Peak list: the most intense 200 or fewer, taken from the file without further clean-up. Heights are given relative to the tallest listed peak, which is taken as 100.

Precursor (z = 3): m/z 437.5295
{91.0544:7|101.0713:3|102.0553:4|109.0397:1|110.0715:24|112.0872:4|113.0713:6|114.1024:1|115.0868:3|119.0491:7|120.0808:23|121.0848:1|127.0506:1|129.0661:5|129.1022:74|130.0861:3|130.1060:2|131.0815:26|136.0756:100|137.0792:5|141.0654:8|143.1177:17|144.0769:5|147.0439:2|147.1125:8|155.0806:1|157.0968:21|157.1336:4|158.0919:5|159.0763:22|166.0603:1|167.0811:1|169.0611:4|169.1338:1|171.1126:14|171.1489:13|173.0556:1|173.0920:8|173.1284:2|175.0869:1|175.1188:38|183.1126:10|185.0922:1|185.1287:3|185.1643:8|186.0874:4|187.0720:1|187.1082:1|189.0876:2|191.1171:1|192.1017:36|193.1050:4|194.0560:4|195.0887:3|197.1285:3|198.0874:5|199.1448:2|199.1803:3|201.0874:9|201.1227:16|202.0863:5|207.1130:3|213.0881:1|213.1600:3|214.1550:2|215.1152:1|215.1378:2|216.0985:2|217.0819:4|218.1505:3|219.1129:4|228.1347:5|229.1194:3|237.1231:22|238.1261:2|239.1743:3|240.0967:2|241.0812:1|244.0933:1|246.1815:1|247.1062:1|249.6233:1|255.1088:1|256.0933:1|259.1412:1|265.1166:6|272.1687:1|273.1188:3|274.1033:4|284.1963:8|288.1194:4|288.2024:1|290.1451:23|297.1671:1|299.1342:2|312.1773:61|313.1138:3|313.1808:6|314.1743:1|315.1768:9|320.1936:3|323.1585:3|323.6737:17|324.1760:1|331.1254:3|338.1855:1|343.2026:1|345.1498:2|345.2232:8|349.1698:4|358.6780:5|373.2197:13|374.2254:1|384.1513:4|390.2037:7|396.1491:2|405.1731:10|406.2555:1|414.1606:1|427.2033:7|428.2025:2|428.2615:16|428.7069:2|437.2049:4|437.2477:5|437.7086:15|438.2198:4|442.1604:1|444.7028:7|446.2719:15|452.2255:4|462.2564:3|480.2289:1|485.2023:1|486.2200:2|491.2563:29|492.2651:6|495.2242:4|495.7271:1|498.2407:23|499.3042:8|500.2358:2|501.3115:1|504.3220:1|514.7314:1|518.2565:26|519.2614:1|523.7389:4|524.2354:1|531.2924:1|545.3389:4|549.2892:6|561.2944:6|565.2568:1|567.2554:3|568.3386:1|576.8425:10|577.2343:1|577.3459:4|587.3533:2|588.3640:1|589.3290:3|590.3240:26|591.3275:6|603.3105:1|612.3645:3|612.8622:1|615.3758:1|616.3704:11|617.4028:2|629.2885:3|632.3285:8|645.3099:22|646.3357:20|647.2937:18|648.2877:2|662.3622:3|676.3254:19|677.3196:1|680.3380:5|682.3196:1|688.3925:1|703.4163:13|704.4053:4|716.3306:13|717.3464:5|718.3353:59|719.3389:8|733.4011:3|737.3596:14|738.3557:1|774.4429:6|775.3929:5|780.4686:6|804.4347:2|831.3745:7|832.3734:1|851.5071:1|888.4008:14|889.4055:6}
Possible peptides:
1. YTGTGDAFADHR, secure, 99%
Monoisotopic mass: 1309.5687 Da | Share of listed intensity explained: 30% | From protein: Ribonuclease E (RAM_34405, A0A9R0UBS5) | Residues: 613-624 | Protein's organism: Amycolatopsis mediterranei | Neutral mass: 1309.567 Da
Assignments: 110.0715 -> imm. H, 112.0872 -> imm. R-NH3, 120.0808 -> imm. F, 121.0848 -> imm. F M+1, 136.0756 -> imm. Y, 137.0792 -> imm. Y M+1, 158.0919 -> y1-NH3, 175.1188 -> y1, 198.0874 -> GTG-H2O internal, 216.0985 -> GTG internal, 237.1231 -> a2, 238.1261 -> a2 M+1, 244.0933 -> GDA internal, 247.1062 -> b2-H2O, 249.6233 -> y4^2, 256.0933 -> TGD-H2O internal, 265.1166 -> b2, 274.1033 -> TGD internal, 312.1773 -> y2, 313.1808 -> y2 M+1, 323.1585 -> y5^2, 331.1254 -> GTGD internal, 358.6780 -> y6^2, 405.1731 -> b4-H2O, 427.2033 -> y3, 428.2025 -> y3 M+1, 444.7028 -> y8^2, 480.2289 -> y4-H2O, 486.2200 -> y9-H2O^2, 495.2242 -> y9^2, 495.7271 -> y9^2 M+1, 498.2407 -> y4, 514.7314 -> y10-H2O^2, 523.7389 -> y10^2, 565.2568 -> y11-H2O^2, 645.3099 -> y5, 831.3745 -> y7, 832.3734 -> y7 M+1, 888.4008 -> y8, 889.4055 -> y8 M+1
Probably co-isolated: EVPSISDK [z=2] - 147.1125 -> y1, 229.1194 -> b2, 349.1698 -> y3, 462.2564 -> y4, 549.2892 -> y5, 646.3357 -> y6

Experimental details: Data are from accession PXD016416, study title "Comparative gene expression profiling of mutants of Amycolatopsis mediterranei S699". Organism of origin: Amycolatopsis mediterranei S699. Conditions of this sample: material: cells. Proteolysis: trypsin. Instrument: Q Exactive.